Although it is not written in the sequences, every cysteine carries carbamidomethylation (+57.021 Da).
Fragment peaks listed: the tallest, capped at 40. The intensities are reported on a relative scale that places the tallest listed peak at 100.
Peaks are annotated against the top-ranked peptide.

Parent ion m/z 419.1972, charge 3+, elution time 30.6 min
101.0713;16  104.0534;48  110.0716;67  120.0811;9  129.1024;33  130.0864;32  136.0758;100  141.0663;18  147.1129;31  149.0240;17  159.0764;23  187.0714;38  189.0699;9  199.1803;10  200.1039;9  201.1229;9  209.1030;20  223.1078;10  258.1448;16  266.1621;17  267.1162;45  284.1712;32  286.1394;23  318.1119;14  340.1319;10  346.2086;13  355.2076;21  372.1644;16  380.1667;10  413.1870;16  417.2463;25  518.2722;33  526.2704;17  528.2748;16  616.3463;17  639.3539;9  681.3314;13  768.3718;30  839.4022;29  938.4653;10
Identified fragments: 147.1129 [y1 +K]; 284.1712 [y2 +H]; 355.2076 [y3 +A]; 518.2722 [y4 +Y]; 681.3314 [y5 +Y]; 768.3718 [y6 +S]; 839.4022 [y7 +A]; 938.4653 [y8 +V]; 189.0699 [b2 +MG]; 318.1119 [b3 +E]; 129.1024 [y1-H2O]; 130.0864 [y1-NH3]; 266.1621 [y2-H2O]; 413.1870 [parent-H2O+++]; 141.0663 [AS-H2O internal]; 159.0764 [AS internal]; 187.0714 [GE internal]; 209.1030 [AH internal]; 258.1448 [VAS internal]; 286.1394 [GEV internal]; 372.1644 [YAH internal]; 104.0534 [imm M]; 110.0716 [imm H]; 136.0758 [imm Y]
Proposed peptide: MGEVASYYAHK
Estimated confidence: 99%
Chemical formula: C56H82N14O17S; Intensity explained: 74%; Organism: Helicobacter pylori; Observed mass: 1254.570 Da; Stretches of unproven order: M1-G2

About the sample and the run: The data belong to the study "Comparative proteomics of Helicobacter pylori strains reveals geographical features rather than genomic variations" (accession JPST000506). Recorded for this sample: organism: Helicobacter pylori. The digest was prepared with trypsin.